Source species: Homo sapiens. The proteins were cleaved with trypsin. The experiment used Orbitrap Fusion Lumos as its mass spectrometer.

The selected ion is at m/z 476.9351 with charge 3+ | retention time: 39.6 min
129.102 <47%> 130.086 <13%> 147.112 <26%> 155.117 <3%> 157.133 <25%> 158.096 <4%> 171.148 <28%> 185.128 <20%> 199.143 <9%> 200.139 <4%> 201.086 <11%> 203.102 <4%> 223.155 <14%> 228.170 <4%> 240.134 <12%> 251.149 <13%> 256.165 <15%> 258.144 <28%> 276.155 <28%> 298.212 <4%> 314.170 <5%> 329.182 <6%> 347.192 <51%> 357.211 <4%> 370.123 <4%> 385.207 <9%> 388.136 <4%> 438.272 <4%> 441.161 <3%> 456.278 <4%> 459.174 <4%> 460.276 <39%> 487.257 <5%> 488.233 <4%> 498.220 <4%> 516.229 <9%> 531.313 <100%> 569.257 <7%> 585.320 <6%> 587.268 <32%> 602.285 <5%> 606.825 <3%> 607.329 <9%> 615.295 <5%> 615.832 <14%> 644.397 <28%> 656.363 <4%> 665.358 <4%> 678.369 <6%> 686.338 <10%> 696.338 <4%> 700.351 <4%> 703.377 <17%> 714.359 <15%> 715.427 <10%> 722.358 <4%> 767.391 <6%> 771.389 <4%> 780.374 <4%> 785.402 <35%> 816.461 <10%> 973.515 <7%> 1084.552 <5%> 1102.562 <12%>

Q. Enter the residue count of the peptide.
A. A total of 13 residues.

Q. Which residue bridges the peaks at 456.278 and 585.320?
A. Subtraction gives 129.042, which matches the residue mass of glutamate (E) (129.043).

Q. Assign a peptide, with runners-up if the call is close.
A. VVKEEEAIALAEK
P(correct): 0.99
Competing matches: none

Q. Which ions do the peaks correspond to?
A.
m/z 129.102: y1-H2O
m/z 130.086: y1-NH3
m/z 147.112: y1
m/z 155.117: b3-H2O(2+)
m/z 157.133: internal-AI-CO
m/z 171.148: a2
m/z 185.128: internal-AI
m/z 199.143: b2
m/z 201.086: internal-EA
m/z 228.170: internal-VK
m/z 256.165: internal-AIA
m/z 258.144: y2-H2O
m/z 276.155: y2
m/z 298.212: internal-IAL
m/z 314.170: internal-EAI
m/z 329.182: y3-H2O
m/z 347.192: y3
m/z 357.211: internal-VKE
m/z 370.123: internal-EEE-H2O
m/z 385.207: internal-EAIA
m/z 388.136: internal-EEE
m/z 438.272: b4-H2O
m/z 456.278: b4
m/z 459.174: internal-EEEA
m/z 460.276: y4
m/z 487.257: y9(2+)
m/z 516.229: internal-KEEE
m/z 531.313: y5
m/z 585.320: b5
m/z 606.825: y11-H2O(2+)
m/z 615.832: y11(2+)
m/z 644.397: y6
m/z 656.363: y12-H2O(2+)
m/z 665.358: y12(2+)
m/z 714.359: b6
m/z 715.427: y7
m/z 767.391: b7-H2O
m/z 785.402: b7
m/z 973.515: y9
m/z 1084.552: y10-H2O
m/z 1102.562: y10

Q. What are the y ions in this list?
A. y1, y2, y3, y4, y5, y6, y7, y9, y10, y11 and y12.

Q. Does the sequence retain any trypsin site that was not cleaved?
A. Cleavage was missed after K3, for a total of 1.

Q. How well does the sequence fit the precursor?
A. The theoretical value, m/z 476.9363, yields a relative error of -2.6 ppm.